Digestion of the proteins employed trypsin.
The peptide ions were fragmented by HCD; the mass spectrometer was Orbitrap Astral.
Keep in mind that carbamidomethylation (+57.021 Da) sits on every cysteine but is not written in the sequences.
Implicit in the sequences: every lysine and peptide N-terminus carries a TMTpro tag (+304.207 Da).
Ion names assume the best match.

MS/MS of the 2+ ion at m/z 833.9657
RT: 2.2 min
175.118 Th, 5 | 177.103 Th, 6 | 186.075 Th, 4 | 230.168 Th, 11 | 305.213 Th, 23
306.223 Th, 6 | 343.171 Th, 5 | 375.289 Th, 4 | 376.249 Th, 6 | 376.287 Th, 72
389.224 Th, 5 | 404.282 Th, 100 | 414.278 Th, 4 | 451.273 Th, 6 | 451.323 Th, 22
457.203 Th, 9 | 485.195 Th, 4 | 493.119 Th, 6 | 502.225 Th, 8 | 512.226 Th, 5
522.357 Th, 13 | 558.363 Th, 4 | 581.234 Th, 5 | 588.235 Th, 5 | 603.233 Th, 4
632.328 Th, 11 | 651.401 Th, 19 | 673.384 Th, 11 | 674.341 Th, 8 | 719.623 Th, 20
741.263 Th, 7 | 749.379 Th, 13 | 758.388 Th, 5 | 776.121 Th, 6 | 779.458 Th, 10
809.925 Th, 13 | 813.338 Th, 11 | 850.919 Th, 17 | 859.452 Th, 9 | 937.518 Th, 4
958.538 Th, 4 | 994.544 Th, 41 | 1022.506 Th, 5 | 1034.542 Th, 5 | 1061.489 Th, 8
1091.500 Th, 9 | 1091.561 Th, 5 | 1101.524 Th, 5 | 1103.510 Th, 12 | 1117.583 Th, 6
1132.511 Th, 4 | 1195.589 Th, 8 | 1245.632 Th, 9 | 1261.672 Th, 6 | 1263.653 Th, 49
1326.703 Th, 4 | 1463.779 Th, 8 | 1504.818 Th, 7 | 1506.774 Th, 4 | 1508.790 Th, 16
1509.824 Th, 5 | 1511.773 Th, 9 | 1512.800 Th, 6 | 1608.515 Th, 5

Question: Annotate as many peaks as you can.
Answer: y1 +K at 451.323 | y2 +A at 522.357 | y3 +E at 651.401 | y4 +Q at 779.458 | y6 +SQ at 994.544 | y9 +PGD at 1263.653 | y9++ at 632.328 | b1 +V at 404.282 | b3 +PG at 558.363 | b4 +D at 673.384 | y7-H2O at 1091.561 | y9-H2O at 1245.632 | a1 at 376.287 | int. QQEA at 457.203 | whole tag at 305.213

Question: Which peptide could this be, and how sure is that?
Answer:
1. VPGDSQQEAK [0.99]

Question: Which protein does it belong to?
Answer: Breast carcinoma-amplified sequence 1 (BCAS1, O75363), residues 207 to 216.

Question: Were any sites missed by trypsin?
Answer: Missed cleavages: none.

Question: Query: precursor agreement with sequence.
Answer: Error in ppm: -0.9 (calculated m/z 833.9664).

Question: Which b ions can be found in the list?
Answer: b1, b3 and b4.